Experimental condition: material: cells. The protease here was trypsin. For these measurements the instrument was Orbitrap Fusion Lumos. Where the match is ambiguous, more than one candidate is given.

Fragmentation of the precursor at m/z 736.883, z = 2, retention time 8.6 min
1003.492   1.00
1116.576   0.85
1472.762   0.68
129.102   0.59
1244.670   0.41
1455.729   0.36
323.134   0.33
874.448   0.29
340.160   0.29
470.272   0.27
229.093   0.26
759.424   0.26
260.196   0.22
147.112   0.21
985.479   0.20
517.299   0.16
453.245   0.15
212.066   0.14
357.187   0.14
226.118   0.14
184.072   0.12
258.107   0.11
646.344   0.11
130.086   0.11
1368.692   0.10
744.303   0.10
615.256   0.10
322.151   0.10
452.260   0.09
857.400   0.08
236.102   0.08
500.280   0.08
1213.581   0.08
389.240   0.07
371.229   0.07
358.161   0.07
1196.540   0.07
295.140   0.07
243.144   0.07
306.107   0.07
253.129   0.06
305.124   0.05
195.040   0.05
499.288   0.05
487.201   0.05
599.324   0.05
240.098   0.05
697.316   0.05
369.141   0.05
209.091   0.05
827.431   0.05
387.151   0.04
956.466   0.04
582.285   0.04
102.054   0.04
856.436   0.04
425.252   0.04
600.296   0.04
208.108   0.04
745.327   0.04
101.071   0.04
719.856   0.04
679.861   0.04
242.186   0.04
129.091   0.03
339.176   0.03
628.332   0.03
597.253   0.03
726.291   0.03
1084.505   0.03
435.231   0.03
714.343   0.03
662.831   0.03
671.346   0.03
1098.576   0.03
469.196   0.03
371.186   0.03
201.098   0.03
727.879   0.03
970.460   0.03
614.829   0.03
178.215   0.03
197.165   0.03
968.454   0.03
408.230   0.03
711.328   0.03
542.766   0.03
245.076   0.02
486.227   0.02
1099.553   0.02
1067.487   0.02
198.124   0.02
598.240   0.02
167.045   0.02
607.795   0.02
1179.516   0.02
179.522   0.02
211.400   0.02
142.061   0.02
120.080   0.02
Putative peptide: NNKIEDLEQEIK
How sure: 0.99
Mods: none | Elemental formula: C62H105N17O24 | Explained intensity: 74% | Bonds covered: 11 of 11 | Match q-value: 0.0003 | Measured neutral mass: 1471.751 Da | Residues the ladder does not order: none
Peak identities: y1 (147.112); y2 (260.196); y3 (389.240); y4 (517.299); y5 (646.344); y6 (759.424); y7 (874.448); y8 (1003.492); y9 (1116.576); y10 (1244.670); y11(2+) (679.861); b2 (229.093); b3 (357.187); b4 (470.272); b6 (714.343); b7 (827.431); b8 (956.466); b9(2+) (542.766); b10 (1213.581); y1-H2O (129.102); y1-NH3 (130.086); y2-H2O (242.186); y3-H2O (371.229); y4-H2O (499.288); y5-H2O (628.332); y7-H2O (856.436); y8-H2O (985.479); y9-H2O (1098.576); y9-NH3 (1099.553); y11-NH3(2+) (671.346); b2-NH3 (212.066); b3-H2O (339.176); b3-NH3 (340.160); b4-H2O (452.260); b4-NH3 (453.245); b5-NH3 (582.285); b6-NH3 (697.316); b9-NH3 (1067.487); b10-NH3 (1196.540); a2 (201.098); prec-H2O(2+) (727.879); prec (1472.762); int EQ-H2O (240.098); int NK (243.144); int ED (245.076); int EQ (258.107); int IED (358.161); int EQE-H2O (369.141); int EQE (387.151); int EDLE (487.201); Q immonium (101.071); E immonium (102.054)